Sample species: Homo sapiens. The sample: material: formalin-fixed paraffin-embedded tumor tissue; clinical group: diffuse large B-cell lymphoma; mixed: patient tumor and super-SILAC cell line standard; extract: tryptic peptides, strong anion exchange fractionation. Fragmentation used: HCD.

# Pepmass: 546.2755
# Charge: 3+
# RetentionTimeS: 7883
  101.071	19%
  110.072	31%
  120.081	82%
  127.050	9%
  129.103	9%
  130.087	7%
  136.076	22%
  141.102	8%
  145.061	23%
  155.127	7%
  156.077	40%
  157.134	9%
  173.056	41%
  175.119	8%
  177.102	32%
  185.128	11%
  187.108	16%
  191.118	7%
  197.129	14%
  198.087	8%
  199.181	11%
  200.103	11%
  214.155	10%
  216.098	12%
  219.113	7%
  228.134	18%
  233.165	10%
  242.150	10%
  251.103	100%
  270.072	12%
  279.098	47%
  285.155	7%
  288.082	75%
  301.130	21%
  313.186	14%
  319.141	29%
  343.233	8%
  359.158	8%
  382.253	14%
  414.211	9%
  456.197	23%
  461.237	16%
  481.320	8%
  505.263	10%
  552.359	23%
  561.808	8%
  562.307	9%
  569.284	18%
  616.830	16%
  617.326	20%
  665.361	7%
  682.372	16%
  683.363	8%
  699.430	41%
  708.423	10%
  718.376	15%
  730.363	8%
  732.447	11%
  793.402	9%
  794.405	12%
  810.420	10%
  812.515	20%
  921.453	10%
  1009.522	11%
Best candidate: DGDVQLAQQLLHYH
Conf.: 99%
PTMs: none | Monoisotopic mass: 1635.8005 Da | Bonds covered: 10 of 13 | From protein: Aldehyde dehydrogenase family 16 member A1 (ALDH16A1, Q8IZ83) | Location: 136-149 | Organism: Homo sapiens | Observed mass: 1635.805 Da | Order taken from the database: D1-G2, V4-Q5, A7-Q8
Peak annotations:
b3: 288.082
b2: 173.056
y1: 156.077
imm(H): 110.072
y2: 319.141
y3: 456.197
a2: 145.061
imm(Y): 136.076
y2-H2O: 301.130
y10-NH3²⁺: 617.326
imm(Q): 101.071
y4: 569.284
y7-NH3²⁺: 461.237
y5: 682.372
QLA internal: 313.186
b3-H2O: 270.072
y8: 1009.522
y8²⁺: 505.263
y6: 810.420
y7-NH3: 921.453
LHY internal: 414.211
y6-NH3: 793.402
y9²⁺+i: 562.307
y9²⁺: 561.808